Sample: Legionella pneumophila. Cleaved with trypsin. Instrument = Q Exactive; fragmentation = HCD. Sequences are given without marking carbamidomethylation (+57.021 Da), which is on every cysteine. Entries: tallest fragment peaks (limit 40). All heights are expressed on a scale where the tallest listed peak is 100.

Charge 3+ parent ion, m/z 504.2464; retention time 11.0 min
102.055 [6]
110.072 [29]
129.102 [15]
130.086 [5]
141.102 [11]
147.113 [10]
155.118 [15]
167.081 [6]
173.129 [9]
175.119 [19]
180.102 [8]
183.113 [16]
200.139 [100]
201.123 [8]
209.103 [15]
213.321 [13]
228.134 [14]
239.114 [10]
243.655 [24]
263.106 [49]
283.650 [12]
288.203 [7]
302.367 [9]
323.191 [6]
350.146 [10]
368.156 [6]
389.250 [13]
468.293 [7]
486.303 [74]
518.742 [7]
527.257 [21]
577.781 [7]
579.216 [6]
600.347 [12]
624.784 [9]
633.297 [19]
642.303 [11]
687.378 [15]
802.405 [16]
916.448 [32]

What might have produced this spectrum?
NIETHNDSNPTLR (confidence 99%)

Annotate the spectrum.
* 102.055 = immonium E
* 110.072 = immonium H
* 175.119 = y1
* 200.139 = a2
* 228.134 = b2
* 239.114 = TH internal
* 243.655 = y4++
* 288.203 = y2
* 350.146 = ETH-H2O internal
* 368.156 = ETH internal
* 389.250 = y3
* 468.293 = y4-H2O
* 486.303 = y4
* 518.742 = y9-NH3++
* 527.257 = y9++
* 577.781 = y10++
* 600.347 = y5
* 633.297 = y11-H2O++
* 642.303 = y11++
* 687.378 = y6
* 802.405 = y7
* 916.448 = y8